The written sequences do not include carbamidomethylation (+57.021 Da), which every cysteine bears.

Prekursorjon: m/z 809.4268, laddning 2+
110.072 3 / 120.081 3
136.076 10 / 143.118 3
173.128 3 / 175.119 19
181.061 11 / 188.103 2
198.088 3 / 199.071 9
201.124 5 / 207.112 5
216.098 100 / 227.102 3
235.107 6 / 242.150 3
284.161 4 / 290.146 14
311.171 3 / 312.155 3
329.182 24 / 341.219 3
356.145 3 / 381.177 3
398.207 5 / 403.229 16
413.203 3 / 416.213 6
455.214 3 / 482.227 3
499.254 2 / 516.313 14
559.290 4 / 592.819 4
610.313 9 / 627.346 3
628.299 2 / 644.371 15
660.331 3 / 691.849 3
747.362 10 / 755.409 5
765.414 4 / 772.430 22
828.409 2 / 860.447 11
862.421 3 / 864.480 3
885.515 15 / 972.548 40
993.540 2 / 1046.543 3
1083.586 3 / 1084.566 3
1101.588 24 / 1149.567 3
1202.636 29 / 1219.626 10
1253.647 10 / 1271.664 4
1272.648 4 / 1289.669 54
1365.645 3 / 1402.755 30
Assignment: SQLSTESLQQLLDR, probability 0.99
Modifications: none | Mass error: +1.3 ppm | Matched intensity: 77% | Protein match: Testis-specific serine kinase substrate (TSKS, Q9UJT2) | Protein positions: 457-470 | Taxon: Homo sapiens | Neutral mass: 1616.839 Da | Order not shown by the fragments: S1-Q2
Fragment annotation: 173.128 -> internal LS-CO | 175.119 -> y1 | 188.103 -> a2 | 198.088 -> b2-H2O | 199.071 -> b2-NH3 | 201.124 -> internal LS | 216.098 -> b2 | 242.150 -> internal QL | 290.146 -> y2 | 311.171 -> b3-H2O | 312.155 -> b3-NH3 | 329.182 -> b3 | 398.207 -> b4-H2O | 403.229 -> y3 | 416.213 -> b4 | 499.254 -> b5-H2O | 516.313 -> y4 | 592.819 -> y10-H2O^2+ | 627.346 -> y5-NH3 | 628.299 -> b6-H2O | 644.371 -> y5 | 755.409 -> y6-NH3 | 772.430 -> y6 | 828.409 -> b8-H2O | 885.515 -> y7 | 972.548 -> y8 | 1083.586 -> y9-H2O | 1084.566 -> y9-NH3 | 1101.588 -> y9 | 1202.636 -> y10 | 1271.664 -> y11-H2O | 1272.648 -> y11-NH3 | 1289.669 -> y11 | 1402.755 -> y12

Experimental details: Biological source: Homo sapiens. These are HCD spectra.